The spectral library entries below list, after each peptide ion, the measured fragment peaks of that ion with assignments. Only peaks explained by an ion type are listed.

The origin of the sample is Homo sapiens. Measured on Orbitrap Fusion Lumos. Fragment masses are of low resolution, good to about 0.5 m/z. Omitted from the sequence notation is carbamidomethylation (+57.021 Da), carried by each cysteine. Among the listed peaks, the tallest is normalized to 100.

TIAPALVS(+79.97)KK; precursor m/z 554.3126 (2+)
	mz:187.2 ab:100 (a2)
	mz:215.2 ab:68 (b2)
	mz:505.1 ab:65 (p-H3PO4++)
	mz:398.4 ab:63 (y8-H3PO4++)
	mz:724.5 ab:55 (y7-H3PO4)
	mz:795.5 ab:51 (y8-H3PO4)
	mz:362.9 ab:40 (y7-H3PO4++)
	mz:286.2 ab:25 (b3)
	mz:822.5 ab:25 (y7)
	mz:893.5 ab:22 (y8)
	mz:129.1 ab:22 (y1-H2O)
	mz:447.4 ab:21 (y8++)
	mz:411.8 ab:21 (y7++)
	mz:796.5 ab:17 (y8-H3PO4 isotope)
	mz:627.4 ab:12 (y6-H3PO4)
	mz:425.2 ab:12 (y3-NH3)
	mz:443.2 ab:11 (y4-H3PO4)
	mz:823.5 ab:10 (y7 isotope)
	mz:556.4 ab:10 (y5-H3PO4)
	mz:894.5 ab:9 (y8 isotope)
	mz:147.1 ab:9 (y1)
Assignment confidence: almost certain, 99%

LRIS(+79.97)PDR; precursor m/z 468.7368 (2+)
	mz:419.9 ab:100 (p-H3PO4++)
	mz:452.3 ab:32 (b4-H3PO4)
	mz:175.1 ab:23 (y1)
	mz:387.3 ab:12 (y3)
	mz:664.4 ab:8 (b6-H3PO4)
	mz:569.4 ab:7 (y5-H3PO4)
	mz:270.2 ab:6 (b2)
	mz:253.1 ab:5 (b2-NH3)
	mz:355.3 ab:4 (a3)
	mz:453.4 ab:4 (b4-H3PO4 isotope)
	mz:456.3 ab:4 (y4-H3PO4)
	mz:388.3 ab:3 (y3 isotope)
	mz:157.1 ab:3 (y1-H2O)
	mz:762.4 ab:3 (b6)
Assignment confidence: almost certain, 98%

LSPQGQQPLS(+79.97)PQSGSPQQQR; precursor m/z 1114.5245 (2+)
	mz:656.4 ab:100 (y5)
	mz:966.0 ab:67 (y17++)
	mz:800.4 ab:59 (y7)
	mz:1391.7 ab:49 (y13-H3PO4)
	mz:887.5 ab:37 (y8)
	mz:1014.7 ab:32 (y18++)
	mz:739.4 ab:30 (b7)
	mz:957.1 ab:27 (y17-H2O++)
	mz:801.4 ab:26 (y7 isotope)
	mz:888.6 ab:22 (y8 isotope)
	mz:818.5 ab:21 (b8-H2O)
	mz:722.4 ab:21 (b7-NH3)
	mz:175.1 ab:21 (y1)
	mz:1181.5 ab:21 (y11-H3PO4)
	mz:657.4 ab:20 (y5 isotope)
	mz:743.4 ab:20 (y6)
	mz:303.2 ab:18 (y2)
	mz:639.4 ab:18 (y5-NH3)
	mz:431.3 ab:18 (y3)
	mz:721.4 ab:17 (b7-H2O)
	mz:1182.7 ab:16 (y11-H3PO4 isotope)
	mz:426.2 ab:16 (b4)
	mz:1018.6 ab:16 (b10-H3PO4)
	mz:593.3 ab:14 (b6-H2O)
	mz:611.3 ab:13 (b6)
	mz:1489.7 ab:13 (y13)
Assignment confidence: almost certain, 98%